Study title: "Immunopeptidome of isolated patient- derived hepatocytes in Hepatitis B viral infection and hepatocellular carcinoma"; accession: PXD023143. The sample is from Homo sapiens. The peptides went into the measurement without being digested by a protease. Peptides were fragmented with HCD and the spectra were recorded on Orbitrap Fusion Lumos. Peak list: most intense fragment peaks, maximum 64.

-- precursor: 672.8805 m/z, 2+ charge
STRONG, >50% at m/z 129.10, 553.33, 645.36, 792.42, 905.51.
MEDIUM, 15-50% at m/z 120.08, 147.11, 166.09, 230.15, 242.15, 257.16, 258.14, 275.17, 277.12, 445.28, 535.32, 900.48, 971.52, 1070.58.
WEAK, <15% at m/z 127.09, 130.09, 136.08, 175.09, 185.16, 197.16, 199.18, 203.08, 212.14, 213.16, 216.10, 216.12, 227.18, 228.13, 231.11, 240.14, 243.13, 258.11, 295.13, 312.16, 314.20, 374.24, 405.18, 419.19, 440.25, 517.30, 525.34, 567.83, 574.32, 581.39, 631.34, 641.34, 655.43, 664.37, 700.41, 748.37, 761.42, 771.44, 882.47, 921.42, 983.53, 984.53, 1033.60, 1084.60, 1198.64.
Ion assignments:
m/z 120.08: imm. F
m/z 129.10: y1-H2O
m/z 130.09: y1-NH3
m/z 147.11: y1
m/z 212.14: internal TK-H2O
m/z 228.13: internal VQ
m/z 230.15: internal TK
m/z 257.16: y2-H2O
m/z 258.14: y2-NH3
m/z 275.17: y2
m/z 295.13: b3-NH3
m/z 312.16: b3
m/z 374.24: y3
m/z 419.19: internal FAEA
m/z 440.25: b4
m/z 445.28: y4
m/z 517.30: y9 2+
m/z 525.34: a5
m/z 535.32: b5-H2O
m/z 553.33: b5
m/z 567.83: y10 2+
m/z 574.32: y5
m/z 645.36: y6
m/z 664.37: prec-NH3 2+
m/z 700.41: b6
m/z 771.44: b7
m/z 792.42: y7
m/z 882.47: b8-H2O
m/z 900.48: b8
m/z 905.51: y8
m/z 971.52: b9
m/z 1033.60: y9
m/z 1070.58: b10
m/z 1198.64: b11
Best match: (-17.03)-QVTKLFAEAVQK, 99%
Mass error: +1.1 ppm; Cleavages seen: 10 of 11; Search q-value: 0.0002; Protein: Carbamoyl-phosphate synthase [ammonia], mitochondrial (CPS1, P31327); Residues: 1468-1479; Organism: Homo sapiens